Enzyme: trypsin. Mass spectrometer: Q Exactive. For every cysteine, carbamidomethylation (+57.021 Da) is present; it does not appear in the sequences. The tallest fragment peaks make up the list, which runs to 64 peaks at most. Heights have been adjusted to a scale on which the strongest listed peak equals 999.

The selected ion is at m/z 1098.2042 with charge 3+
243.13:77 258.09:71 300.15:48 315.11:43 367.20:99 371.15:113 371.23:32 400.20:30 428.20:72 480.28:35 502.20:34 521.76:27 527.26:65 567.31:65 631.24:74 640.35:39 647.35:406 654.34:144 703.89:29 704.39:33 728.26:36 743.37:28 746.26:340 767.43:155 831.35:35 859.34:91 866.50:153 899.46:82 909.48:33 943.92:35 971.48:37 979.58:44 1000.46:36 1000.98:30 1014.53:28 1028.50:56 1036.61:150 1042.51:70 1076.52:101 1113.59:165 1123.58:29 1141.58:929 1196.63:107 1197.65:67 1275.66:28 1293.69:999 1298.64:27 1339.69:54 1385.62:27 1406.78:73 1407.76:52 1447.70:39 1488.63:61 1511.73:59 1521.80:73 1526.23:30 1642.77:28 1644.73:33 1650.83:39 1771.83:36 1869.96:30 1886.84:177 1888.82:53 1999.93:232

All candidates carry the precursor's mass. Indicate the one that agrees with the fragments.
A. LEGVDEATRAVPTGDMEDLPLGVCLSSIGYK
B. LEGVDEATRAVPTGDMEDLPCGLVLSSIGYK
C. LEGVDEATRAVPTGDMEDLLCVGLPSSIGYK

Option B.

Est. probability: 99%
Interpreted peaks: 243.13 (b2), 258.09 (internal-PC), 300.15 (b3), 315.11 (internal-PCG), 367.20 (y3), 371.15 (internal-PTGD), 428.20 (internal-LPCG), 480.28 (y4), 502.20 (internal-PTGDM), 521.76 (b10++), 527.26 (internal-PCGLV), 567.31 (y5), 631.24 (internal-PTGDME), 640.35 (internal-PCGLVL), 647.35 (y12++), 654.34 (y6), 703.89 (y13++), 704.39 (y13++ isotope), 767.43 (y7), 866.50 (y8), 943.92 (b18++), 971.48 (b9), 979.58 (y9), 1000.46 (b19++), 1036.61 (y10), 1042.51 (b10), 1076.52 (y20++), 1113.59 (a11), 1123.58 (b11-H2O), 1141.58 (b11), 1196.63 (y11), 1275.66 (y12-H2O), 1293.69 (y12), 1339.69 (b13), 1406.78 (y13), 1447.70 (y27++), 1511.73 (b15), 1521.80 (y14), 1642.77 (b16), 1650.83 (y15), 1771.83 (b17), 1886.84 (b18), 1999.93 (b19)